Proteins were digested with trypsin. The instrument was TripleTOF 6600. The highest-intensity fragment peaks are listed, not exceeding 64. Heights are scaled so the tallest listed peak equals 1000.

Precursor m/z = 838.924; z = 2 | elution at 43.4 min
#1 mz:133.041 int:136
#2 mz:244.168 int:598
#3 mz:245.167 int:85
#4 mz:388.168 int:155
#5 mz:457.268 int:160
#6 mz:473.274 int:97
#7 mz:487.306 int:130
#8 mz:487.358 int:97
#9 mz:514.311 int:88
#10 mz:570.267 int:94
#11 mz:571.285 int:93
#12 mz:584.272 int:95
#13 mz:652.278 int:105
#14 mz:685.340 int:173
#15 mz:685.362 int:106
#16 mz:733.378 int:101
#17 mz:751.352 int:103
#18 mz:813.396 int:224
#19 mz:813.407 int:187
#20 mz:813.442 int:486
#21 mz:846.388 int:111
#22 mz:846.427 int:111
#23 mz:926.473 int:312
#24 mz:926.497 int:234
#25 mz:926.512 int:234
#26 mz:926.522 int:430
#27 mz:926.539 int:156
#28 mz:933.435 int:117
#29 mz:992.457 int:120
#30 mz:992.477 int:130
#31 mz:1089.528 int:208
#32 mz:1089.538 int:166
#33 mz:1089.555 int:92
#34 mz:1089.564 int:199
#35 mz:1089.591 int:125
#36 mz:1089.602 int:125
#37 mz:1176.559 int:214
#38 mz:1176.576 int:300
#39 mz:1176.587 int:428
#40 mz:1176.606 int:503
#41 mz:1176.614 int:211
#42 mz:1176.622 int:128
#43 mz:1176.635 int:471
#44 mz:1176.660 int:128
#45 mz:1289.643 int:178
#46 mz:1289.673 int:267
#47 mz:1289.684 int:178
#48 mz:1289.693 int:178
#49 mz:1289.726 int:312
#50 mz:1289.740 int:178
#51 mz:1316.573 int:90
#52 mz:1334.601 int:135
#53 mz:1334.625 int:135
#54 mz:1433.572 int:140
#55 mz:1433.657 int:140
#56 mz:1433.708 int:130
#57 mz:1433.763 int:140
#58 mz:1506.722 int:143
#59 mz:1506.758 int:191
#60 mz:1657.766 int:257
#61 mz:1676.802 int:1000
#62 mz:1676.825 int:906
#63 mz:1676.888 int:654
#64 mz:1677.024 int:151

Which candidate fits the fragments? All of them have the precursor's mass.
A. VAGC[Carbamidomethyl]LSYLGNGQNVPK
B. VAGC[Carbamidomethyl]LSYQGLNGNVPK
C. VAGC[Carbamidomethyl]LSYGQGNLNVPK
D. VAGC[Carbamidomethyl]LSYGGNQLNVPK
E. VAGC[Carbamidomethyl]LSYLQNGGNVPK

Choice E (VAGC[Carbamidomethyl]LSYLQNGGNVPK). Count of matched b and y ions: 12 for A, 11 for B, 11 for C, 11 for D and 14 for E.

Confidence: 0.99
Fragment matches:
- y2, 244.168
- b4, 388.168
- y4, 457.268
- b6-H2O, 570.267
- y7, 685.362
- b7, 751.352
- y8, 813.407
- b8-H2O, 846.427
- y9, 926.512
- b9, 992.477
- y10, 1089.564
- y11, 1176.606
- y12, 1289.684
- b13, 1334.625
- b14, 1433.708
- y14, 1506.722